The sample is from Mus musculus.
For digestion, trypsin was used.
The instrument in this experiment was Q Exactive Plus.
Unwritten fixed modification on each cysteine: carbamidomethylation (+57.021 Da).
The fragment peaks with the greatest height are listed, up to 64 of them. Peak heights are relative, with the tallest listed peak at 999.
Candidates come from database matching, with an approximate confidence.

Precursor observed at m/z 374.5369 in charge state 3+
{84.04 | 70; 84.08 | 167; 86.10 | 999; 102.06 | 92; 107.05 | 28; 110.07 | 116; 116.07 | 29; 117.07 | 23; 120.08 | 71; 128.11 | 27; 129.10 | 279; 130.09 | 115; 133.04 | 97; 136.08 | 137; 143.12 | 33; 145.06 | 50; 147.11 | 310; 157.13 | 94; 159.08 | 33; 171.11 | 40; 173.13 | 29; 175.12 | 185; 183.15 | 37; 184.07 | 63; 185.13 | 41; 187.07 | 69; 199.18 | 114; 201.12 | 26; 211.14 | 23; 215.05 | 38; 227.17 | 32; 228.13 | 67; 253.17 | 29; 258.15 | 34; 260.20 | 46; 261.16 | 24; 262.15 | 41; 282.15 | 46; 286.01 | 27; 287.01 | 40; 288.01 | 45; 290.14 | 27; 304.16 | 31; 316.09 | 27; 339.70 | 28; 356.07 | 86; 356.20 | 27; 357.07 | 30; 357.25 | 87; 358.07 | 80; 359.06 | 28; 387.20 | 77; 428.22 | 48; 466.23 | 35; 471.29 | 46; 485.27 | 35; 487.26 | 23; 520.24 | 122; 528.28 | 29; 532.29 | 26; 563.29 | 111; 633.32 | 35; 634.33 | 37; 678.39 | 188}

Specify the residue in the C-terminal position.
Lysine, symbol K.

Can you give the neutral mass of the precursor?
The neutral mass is 1120.589 Da, from (m/z − 1.00728) × 3.

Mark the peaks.
84.04 [E-H2O immonium] | 84.08 [K-NH3 immonium] | 86.10 [L/I immonium] | 102.06 [E immonium] | 110.07 [H immonium] | 129.10 [y1-H2O] | 130.09 [y1-NH3] | 143.12 [a2] | 147.11 [y1] | 171.11 [b2] | 258.15 [b3] | 260.20 [y2] | 339.70 [y6++] | 357.25 [y3] | 532.29 [internal PSHPI] | 678.39 [y6]

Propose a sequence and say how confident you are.
1) LGSGEPSHPIK [high]

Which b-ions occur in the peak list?
b2 and b3.